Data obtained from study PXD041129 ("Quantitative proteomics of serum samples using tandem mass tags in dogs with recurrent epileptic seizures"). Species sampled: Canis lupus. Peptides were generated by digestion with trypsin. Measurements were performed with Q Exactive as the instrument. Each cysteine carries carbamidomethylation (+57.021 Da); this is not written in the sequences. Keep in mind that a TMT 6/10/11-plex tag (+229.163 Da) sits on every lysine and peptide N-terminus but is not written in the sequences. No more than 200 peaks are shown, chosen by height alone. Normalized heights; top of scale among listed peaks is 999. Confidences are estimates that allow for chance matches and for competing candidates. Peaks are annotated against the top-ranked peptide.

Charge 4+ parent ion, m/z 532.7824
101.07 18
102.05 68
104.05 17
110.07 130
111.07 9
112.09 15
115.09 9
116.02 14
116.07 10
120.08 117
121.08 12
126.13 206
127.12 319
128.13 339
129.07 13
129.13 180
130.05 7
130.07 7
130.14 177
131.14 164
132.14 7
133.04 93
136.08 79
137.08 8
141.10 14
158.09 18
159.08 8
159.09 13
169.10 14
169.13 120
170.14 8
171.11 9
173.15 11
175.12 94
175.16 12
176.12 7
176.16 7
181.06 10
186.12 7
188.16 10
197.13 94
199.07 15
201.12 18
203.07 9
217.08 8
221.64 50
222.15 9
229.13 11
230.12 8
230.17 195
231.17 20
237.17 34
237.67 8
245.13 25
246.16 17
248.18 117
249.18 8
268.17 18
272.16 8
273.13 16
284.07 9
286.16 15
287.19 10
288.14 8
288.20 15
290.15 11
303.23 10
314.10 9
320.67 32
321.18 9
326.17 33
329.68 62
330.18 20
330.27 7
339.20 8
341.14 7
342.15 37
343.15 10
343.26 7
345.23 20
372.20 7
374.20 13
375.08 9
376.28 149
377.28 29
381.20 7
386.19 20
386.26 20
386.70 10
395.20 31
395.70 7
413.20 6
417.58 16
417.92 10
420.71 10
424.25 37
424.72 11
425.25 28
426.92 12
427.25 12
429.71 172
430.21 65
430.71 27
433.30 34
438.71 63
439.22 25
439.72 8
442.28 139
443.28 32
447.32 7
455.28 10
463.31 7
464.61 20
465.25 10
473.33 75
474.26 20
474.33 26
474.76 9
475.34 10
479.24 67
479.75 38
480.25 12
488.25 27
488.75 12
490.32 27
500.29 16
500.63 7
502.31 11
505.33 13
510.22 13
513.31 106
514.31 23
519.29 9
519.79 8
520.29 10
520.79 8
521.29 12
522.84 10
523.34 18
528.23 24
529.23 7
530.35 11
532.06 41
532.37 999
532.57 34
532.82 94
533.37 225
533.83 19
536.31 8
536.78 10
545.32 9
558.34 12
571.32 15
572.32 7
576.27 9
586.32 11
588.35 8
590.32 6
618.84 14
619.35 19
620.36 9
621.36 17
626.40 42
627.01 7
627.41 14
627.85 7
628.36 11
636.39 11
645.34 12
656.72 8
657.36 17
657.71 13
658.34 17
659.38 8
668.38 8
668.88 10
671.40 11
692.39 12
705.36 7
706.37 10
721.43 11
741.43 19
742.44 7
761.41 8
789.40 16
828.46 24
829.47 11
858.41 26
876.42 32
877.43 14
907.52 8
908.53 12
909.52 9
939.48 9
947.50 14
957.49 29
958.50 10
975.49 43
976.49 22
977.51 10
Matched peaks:
  175.12 y1 +R
  246.16 y2 +A
  345.23 y3 +V
  442.28 y4 +P
  221.64 y4++
  513.31 y5 +A
  626.40 y6 +I
  741.43 y7 +D
  828.46 y8 +S
  957.49 y9 +E
  479.24 y9++
  287.19 b1 +G
  424.25 b2 +H
  571.32 b3 +F
  286.16 b3++
  658.34 b4 +S
  329.68 b4++
  789.40 b5 +M
  395.20 b5++
  876.42 b6 +S
  438.71 b6++
  975.49 b7 +V
  488.25 b7++
  536.78 b8++ +P
  586.32 b9++ +V
  977.51 b17++
  158.09 y1-NH3
  229.13 y2-NH3
  939.48 y9-H2O
  320.67 b4-H2O++
  386.19 b5-H2O++
  858.41 b6-H2O
  429.71 b6-H2O++
  947.50 a7
  141.10 internal AP-CO
  169.10 internal AP
  169.13 internal VP-CO
  171.11 internal VA
  197.13 internal VP
  199.07 internal ES-H2O
  203.07 internal SD
  217.08 internal ES
  268.17 internal APV
  326.17 internal PVE
  339.20 internal APVA
  413.20 internal PVES
  528.23 internal PVESD
  102.05 Imm-E
  104.05 Imm-M
  110.07 Imm-H
  112.09 Imm-R-NH3
  120.08 Imm-F
  230.17 tag ion
  126.13 tag reporter
  127.12 tag reporter
  128.13 tag reporter
  129.13 tag reporter
  130.14 tag reporter
  131.14 tag reporter
  111.07 Imm-H isotope
  121.08 Imm-F isotope
  132.14 tag reporter isotope
  170.14 internal VP-CO isotope
  176.12 y1 isotope
  222.15 y4++ isotope
  231.17 tag ion isotope
  321.18 b4-H2O++ isotope
  330.18 b4++ isotope
  386.70 b5-H2O++ isotope
  395.70 b5++ isotope
  430.21 b6-H2O++ isotope
  430.71 b6-H2O++ 2nd isotope
  439.22 b6++ isotope
  439.72 b6++ 2nd isotope
  443.28 y4 isotope
  479.75 y9++ isotope
  480.25 y9++ 2nd isotope
  488.75 b7++ isotope
  514.31 y5 isotope
  529.23 internal PVESD isotope
  829.47 y8 isotope
  976.49 b7 isotope
Match: GHFSMSVPVESDIAPVAR
Confidence in the match: very strong
Mods: only the fixed ones; Molecular formula: C91[13C]4H151N24[15N]O28S; Calculated monoisotopic mass: 2127.0986 Da; Mass error: +0.9 ppm; Explained intensity: 55%; Backbone bonds with an ion: 17 of 17; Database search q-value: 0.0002; Neutral mass: 2127.100 Da